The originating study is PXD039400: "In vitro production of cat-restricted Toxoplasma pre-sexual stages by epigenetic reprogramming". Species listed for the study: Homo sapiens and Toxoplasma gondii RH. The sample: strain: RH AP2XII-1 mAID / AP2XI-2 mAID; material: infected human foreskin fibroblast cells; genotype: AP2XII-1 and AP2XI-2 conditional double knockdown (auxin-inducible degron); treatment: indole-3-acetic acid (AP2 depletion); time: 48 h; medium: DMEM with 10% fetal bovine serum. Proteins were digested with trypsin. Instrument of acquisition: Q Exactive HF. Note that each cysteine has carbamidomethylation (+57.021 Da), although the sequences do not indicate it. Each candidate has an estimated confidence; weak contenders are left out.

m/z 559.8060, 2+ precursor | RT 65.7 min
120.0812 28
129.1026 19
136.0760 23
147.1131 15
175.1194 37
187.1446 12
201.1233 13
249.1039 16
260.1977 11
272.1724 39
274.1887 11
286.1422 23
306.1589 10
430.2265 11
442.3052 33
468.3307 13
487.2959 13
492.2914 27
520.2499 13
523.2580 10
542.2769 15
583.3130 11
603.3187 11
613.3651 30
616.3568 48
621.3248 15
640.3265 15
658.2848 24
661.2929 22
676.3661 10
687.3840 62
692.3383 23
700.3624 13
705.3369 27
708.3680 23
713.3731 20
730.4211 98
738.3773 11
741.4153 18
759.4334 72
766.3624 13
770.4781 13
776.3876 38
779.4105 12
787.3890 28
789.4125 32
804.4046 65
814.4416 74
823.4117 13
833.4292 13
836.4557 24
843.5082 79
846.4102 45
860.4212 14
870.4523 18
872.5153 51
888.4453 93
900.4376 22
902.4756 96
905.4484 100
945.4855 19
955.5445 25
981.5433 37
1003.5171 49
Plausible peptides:
1. M(+15.99)QINSLLQR (0.70)
Measured neutral mass: 1117.597 Da
Interpreted peaks: y6 = 730.4211, y7 = 843.5082, y1 = 175.1194